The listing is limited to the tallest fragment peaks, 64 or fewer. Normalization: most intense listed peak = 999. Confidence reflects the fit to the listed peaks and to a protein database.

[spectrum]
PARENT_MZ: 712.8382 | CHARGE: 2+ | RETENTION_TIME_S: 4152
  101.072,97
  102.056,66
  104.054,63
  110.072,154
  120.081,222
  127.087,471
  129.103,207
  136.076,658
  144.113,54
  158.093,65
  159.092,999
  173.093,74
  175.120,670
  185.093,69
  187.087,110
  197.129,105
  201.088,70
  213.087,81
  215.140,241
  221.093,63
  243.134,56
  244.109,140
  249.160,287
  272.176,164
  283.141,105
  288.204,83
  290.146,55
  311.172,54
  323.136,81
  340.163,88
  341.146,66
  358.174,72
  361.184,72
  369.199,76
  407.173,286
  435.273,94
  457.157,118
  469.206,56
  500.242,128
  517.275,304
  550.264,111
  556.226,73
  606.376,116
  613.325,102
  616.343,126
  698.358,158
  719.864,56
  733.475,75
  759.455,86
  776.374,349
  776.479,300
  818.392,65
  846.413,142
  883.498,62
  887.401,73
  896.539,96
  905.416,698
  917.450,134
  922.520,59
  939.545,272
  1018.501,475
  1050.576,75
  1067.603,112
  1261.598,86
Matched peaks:
175.120: y1
290.146: y2
361.184: y3
517.275: y5
616.343: y6
776.374: y7
905.416: y8
1018.501: y9
1261.598: y11
221.093: b2
407.173: b3
158.093: y1-NH3
500.242: y5-NH3
887.401: y8-H2O
215.140: internal-IE-CO
243.134: internal-IE
244.109: internal-GW
102.056: immonium E
136.076: immonium Y
159.092: immonium W
Leading candidate: YGWIEC[Carbamidomethyl]VGVADR, probability 0.99
Formula: C63H93N17O19S; Precursor error: +4.5 ppm; Explained intensity: 52%; Bonds covered: 10 of 11; Species: Methanococcus maripaludis

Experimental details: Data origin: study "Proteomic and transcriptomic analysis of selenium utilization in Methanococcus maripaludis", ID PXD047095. The origin of the sample is Methanococcus maripaludis. Recorded for this sample: strain: JJ (DSM 2067); genome: CP026606; material: cells; medium: McSe medium. The peptides result from digestion with trypsin. Recorded with HCD fragmentation (instrument: Q Exactive).